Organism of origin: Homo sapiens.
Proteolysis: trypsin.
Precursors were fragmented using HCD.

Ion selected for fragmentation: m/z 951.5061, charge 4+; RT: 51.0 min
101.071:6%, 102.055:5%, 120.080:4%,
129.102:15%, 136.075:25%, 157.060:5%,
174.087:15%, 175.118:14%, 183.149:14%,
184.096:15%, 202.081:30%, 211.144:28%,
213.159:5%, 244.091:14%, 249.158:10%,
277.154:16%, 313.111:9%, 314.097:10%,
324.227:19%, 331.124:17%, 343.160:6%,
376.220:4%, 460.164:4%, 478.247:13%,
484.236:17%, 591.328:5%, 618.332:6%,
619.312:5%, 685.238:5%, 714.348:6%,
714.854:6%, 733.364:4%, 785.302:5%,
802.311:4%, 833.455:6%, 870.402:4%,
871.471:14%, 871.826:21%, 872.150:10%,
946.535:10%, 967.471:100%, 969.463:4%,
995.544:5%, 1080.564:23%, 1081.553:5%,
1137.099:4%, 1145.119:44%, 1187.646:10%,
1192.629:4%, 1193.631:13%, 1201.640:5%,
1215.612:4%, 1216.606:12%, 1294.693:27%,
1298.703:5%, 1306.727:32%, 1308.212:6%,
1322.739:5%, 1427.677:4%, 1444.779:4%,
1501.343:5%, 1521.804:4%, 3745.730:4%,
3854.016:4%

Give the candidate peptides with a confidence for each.
NSEEDQVLYLPLLPSKVDLQQVTIIPHDEWKR
How sure: confident, 99%
Other possibilities: nothing close

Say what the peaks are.
175.118 is y(1) | 618.332 is y(4) | 733.364 is y(5) | 967.471 is y(7) | 484.236 is y(7)^2 | 1080.564 is y(8) | 1193.631 is y(9) | 1294.693 is y(10) | 1521.804 is y(12) | 1145.119 is y(19)^2 | 1201.640 is y(20)^2 | 1306.727 is y(22)^2 | 1444.779 is y(24)^2 | 1501.343 is y(25)^2 | 202.081 is b(2) | 331.124 is b(3) | 460.164 is b(4) | 802.311 is b(7) | 313.111 is b(3)-H2O | 314.097 is b(3)-NH3 | 685.238 is b(6)-H2O | 785.302 is b(7)-NH3 | 174.087 is a(2) | 183.149 is internal LP-CO | 211.144 is internal LP | 213.159 is internal VL | 244.091 is internal DQ | 249.158 is internal LY-CO | 277.154 is internal LY | 324.227 is internal LPL | 343.160 is internal DQV | 376.220 is internal VLY | 101.071 is imm. Q | 102.055 is imm. E | 136.075 is imm. Y

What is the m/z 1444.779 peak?
Peak m/z 1444.779 -> y(24)^2: the last 24 residues (YLPLLPSKVDLQQVTIIPHDEWKR), charge 2+.

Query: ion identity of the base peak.
At m/z 967.471 the ion is y(7), which denotes the last 7 residues (PHDEWKR), charge 1+.

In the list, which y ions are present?
y1, y4, y5, y7, y8, y9, y10, y12, y19, y20, y22, y24 and y25.

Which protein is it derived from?
Cilia- and flagella- associated protein 210 (CFAP210, Q0VFZ6), residues 26 to 57.